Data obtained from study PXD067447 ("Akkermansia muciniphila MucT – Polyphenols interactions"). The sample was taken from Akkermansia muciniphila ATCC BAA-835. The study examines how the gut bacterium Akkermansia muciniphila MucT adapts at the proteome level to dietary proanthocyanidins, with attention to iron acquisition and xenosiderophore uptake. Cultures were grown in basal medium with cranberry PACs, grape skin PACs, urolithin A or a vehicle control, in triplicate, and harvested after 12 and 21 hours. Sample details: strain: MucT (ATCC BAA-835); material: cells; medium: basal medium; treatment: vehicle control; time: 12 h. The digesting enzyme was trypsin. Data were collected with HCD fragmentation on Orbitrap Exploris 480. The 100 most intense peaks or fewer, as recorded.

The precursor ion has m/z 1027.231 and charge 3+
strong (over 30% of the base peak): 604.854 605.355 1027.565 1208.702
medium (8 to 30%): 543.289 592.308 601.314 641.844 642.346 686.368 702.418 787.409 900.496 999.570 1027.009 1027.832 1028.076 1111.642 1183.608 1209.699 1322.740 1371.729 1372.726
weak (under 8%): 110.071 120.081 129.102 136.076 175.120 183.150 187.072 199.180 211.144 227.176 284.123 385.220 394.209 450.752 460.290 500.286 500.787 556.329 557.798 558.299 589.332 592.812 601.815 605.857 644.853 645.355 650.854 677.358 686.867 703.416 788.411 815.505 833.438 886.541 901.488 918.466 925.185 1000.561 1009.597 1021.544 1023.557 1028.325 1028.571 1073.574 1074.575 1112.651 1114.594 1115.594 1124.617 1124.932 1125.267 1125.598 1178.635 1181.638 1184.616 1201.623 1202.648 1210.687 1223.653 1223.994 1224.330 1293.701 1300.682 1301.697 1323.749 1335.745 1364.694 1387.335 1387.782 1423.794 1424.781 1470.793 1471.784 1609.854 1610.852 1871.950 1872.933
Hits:
1. RLDGTPFIVDSVAVGETNPPQAIIESVVR | 0.90
Modified residues: none
Formula: C136H223N37O44
Monoisotopic mass: 3078.6350 Da
Share of listed intensity explained: 63%
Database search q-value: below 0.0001
Protein: Band 7 protein (Amuc_1175, B2URB5)
Species: Akkermansia muciniphila
Neutral mass: 3078.671 Da
Order not shown by the fragments: R1-D3, G4-T5, P6-F7, G15-E16, P20-Q21, S26-V28
Ion assignments:
120.08: imm. F
175.12: y1
187.07: internal GE
199.18: internal II-CO
227.18: internal II
385.22: b3
394.21: b7^2
450.75: b8^2
460.29: y4
500.29: b9^2
500.79: b9^2+i
543.29: b5
556.33: y10^2
557.80: b10^2
558.30: b10^2+i
589.33: y5
592.31: b11-H2O^2
592.81: b11-H2O^2+i
601.31: b11^2
601.82: b11^2+i
604.85: y11^2
605.36: y11^2+i
605.86: y11^2+2i
641.84: b12-H2O^2
642.35: b12-H2O^2+i
650.85: b12^2
677.36: b13-H2O^2
686.37: b13^2
686.87: b13^2+i
702.42: y6
703.42: y6+i
787.41: b7
788.41: b7+i
815.51: y7
886.54: y8
900.50: b8
999.57: b9
1021.54: p-NH3^3
1111.64: y10
1112.65: y10+i
1114.59: b10
1115.59: b10+i
1183.61: b11-H2O
1184.62: b11-H2O+i
1201.62: b11
1208.70: y11
1209.70: y11+i
1300.68: b12
1322.74: y12
1323.75: y12+i
1371.73: b13
1372.73: b13+i
1423.79: y13
1470.79: b14
1609.85: y15
1610.85: y15+i
1871.95: b18